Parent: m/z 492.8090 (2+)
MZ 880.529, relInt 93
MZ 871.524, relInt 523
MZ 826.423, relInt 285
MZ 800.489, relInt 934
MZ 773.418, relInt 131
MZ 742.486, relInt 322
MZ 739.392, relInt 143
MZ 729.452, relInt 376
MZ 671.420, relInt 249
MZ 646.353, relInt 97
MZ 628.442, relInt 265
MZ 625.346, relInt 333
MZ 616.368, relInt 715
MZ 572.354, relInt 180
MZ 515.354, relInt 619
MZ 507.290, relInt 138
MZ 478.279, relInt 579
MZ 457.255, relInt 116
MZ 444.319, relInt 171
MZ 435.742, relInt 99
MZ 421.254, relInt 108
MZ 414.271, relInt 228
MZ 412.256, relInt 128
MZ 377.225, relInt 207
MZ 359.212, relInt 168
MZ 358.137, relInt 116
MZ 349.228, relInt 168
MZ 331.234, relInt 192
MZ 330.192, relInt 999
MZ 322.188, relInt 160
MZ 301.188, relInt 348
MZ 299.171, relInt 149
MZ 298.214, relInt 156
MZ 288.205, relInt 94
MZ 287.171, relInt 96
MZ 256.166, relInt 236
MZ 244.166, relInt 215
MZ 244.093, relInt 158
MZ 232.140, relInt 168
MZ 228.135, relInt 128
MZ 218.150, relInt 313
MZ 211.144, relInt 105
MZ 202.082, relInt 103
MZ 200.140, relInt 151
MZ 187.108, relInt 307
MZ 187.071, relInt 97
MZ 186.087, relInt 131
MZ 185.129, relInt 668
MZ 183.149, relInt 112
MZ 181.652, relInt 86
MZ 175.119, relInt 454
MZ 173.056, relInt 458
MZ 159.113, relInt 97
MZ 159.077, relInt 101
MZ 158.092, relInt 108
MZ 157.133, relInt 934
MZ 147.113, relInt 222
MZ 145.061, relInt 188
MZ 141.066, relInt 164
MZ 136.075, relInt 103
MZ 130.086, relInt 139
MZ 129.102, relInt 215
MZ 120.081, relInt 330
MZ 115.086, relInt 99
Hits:
- LAAITTLGPK, near certain, 99%
Mods: none
Theoretical neutral mass: 983.6015 Da
Explained intensity: 35%
Bond coverage: 8 of 9
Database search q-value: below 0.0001
Species: Mycobacterium tuberculosis
Measured neutral mass: 983.603 Da
Residues whose order the peaks leave open: none
Fragment ions: {"129.102": "y1-H2O", "130.086": "y1-NH3", "147.113": "y1", "157.133": "a2", "185.129": "b2", "244.166": "y2", "256.166": "b3", "301.188": "y3", "414.271": "y4", "616.368": "y6", "729.452": "y7", "800.489": "y8", "871.524": "y9"}
Another precursor seems to contribute: DGANIALIAK (2+, m/z 493.29): b2 173.056, y2 218.150, b3 244.093, y3 331.234, b4 358.137, y4 444.319, y5 515.354, y6 628.442, y7 742.486

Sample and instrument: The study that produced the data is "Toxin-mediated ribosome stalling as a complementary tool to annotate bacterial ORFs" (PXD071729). The origin of the sample is Mycobacterium tuberculosis H37Rv. The digesting enzyme was trypsin. Spectra from Orbitrap Eclipse.